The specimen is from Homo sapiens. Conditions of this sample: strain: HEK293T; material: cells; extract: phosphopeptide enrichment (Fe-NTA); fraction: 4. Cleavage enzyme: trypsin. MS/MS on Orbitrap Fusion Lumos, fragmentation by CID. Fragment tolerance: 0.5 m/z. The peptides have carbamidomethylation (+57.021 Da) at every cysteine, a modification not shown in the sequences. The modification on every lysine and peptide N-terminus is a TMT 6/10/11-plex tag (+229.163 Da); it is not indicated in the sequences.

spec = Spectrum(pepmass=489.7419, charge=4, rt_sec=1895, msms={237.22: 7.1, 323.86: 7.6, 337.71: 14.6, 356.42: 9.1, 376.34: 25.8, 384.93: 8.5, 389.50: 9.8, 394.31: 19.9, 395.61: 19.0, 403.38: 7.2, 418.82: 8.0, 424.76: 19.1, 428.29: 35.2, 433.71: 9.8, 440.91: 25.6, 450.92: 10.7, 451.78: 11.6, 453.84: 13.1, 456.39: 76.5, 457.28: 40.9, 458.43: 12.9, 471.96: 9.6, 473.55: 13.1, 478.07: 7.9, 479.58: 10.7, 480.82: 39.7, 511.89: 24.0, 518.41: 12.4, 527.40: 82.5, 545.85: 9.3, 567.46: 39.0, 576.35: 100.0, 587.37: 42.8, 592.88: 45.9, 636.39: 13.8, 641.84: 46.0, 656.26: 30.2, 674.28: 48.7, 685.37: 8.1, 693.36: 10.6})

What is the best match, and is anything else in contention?
LDESMERPES[Phospho]PK
Probability: 0.99
Alternatives: -

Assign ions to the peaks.
237.22 [y2(2+)] | 376.34 [y1] | 384.93 [y5-98(2+) or y7(3+)] | 403.38 [b5(2+)] | 428.29 [y8(3+)] | 473.55 [y2] | 511.89 [y6(2+)] | 527.40 [y7-98(2+)] | 545.85 [b7(2+)] | 576.35 [y7(2+)] | 587.37 [b3] | 592.88 [y8-98(2+)] | 636.39 [y9-98(2+)] | 641.84 [y8(2+)] | 674.28 [b4] | 685.37 [y9(2+)] | 693.36 [b10-98(2+)]

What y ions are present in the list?
y1, y2, y6, y7, y8 and y9.

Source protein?
Chromatin remodeling regulator CECR2 (CECR2, Q9BXF3), residues 1303 to 1314.

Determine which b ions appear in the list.
b3, b4, b5 and b7.